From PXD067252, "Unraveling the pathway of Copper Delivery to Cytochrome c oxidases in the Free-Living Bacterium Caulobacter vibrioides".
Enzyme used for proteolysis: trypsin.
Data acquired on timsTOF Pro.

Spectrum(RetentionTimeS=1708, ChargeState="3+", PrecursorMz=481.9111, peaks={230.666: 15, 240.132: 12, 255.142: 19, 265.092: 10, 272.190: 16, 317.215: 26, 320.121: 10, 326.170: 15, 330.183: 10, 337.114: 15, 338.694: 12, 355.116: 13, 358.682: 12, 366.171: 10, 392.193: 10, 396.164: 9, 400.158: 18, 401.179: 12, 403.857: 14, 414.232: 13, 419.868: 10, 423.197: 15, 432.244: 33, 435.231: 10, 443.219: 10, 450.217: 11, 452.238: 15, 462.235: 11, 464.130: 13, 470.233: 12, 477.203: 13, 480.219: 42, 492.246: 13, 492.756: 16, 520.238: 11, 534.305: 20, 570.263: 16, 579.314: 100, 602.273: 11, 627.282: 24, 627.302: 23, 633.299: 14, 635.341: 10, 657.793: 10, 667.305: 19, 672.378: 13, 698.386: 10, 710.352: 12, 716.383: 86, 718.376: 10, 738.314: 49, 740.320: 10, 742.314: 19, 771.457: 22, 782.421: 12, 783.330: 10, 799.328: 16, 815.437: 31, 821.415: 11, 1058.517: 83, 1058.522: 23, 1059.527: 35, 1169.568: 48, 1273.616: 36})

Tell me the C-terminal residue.
It is lysine (K).

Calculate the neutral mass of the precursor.
Multiplying (m/z − 1.00728) by 3 gives a neutral mass of 1442.711 Da.

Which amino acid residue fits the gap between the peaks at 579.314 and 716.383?
Observed difference: 137.069. Matching residue: histidine (H). Residue mass: 137.059.

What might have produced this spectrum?
GLSQGGEVHFN(deam)GIK
P(correct): 98%

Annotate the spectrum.
579.314 is y5; 716.383 is y6; 1169.568 is y11-17; 1273.616 is y12; 432.244 is y4; 815.437 is y7; 317.215 is y3; 1058.522 is y10; 400.158 is internal-HFN(deam); 423.197 is internal-GEVH; 414.232 is y4-18; 492.246 is y9-18(2+); 240.132 is b3-18; 710.352 is b8-18; 443.219 is b5; 320.121 is internal-FN(deam)G

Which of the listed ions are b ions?
b5.

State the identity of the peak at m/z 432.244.
What appears at m/z 432.244 is y4, namely the last 4 residues (NGIK), charge 1+.

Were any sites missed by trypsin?
None.